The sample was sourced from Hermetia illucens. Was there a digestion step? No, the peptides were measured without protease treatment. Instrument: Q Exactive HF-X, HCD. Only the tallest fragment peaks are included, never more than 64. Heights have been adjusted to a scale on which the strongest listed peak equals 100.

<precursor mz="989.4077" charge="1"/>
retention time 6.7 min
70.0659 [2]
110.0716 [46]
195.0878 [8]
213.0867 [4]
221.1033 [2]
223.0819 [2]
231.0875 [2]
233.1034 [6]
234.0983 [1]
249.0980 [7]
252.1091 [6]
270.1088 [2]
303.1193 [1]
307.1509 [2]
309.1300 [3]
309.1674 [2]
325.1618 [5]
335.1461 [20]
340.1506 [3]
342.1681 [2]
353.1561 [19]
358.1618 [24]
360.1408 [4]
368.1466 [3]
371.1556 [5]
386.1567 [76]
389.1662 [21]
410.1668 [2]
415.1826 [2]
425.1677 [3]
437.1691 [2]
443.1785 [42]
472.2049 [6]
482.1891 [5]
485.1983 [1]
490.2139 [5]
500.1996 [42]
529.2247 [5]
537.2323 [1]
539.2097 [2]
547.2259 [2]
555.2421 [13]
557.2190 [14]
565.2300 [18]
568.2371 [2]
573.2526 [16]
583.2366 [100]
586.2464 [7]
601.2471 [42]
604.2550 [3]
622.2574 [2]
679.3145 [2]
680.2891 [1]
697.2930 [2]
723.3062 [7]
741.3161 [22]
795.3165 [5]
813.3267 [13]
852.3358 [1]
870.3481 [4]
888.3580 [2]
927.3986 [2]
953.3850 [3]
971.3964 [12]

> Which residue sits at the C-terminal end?
Residue: threonine (T).

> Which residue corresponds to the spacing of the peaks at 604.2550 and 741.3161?
Here the gap is 137.0611, a match for histidine (H) with its residue mass of 137.0589.

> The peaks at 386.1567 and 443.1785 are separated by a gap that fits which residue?
Gap: 57.0218 | Match: glycine (G) | Residue mass: 57.0215

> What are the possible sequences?
[Gln->pyro-Glu]-QHHGGTPDGT, probability 99%

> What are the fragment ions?
70.0659 -> immonium P; 110.0716 -> immonium H; 195.0878 -> internal HG; 213.0867 -> internal PD; 221.1033 -> a2; 249.0980 -> b2; 252.1091 -> internal HGG; 270.1088 -> internal PDG; 353.1561 -> internal HGGT; 358.1618 -> a3; 371.1556 -> y4-18; 386.1567 -> b3; 389.1662 -> y4; 415.1826 -> a4; 443.1785 -> b4; 472.2049 -> y5-18; 482.1891 -> b5-18; 490.2139 -> y5; 500.1996 -> b5; 529.2247 -> y6-18; 573.2526 -> a6; 583.2366 -> b6-18; 586.2464 -> y7-18; 601.2471 -> b6; 604.2550 -> y7; 680.2891 -> b7-18; 723.3062 -> y8-18; 741.3161 -> y8; 795.3165 -> b8-18; 813.3267 -> b8; 852.3358 -> b9-18; 870.3481 -> b9; 971.3964 -> prec-18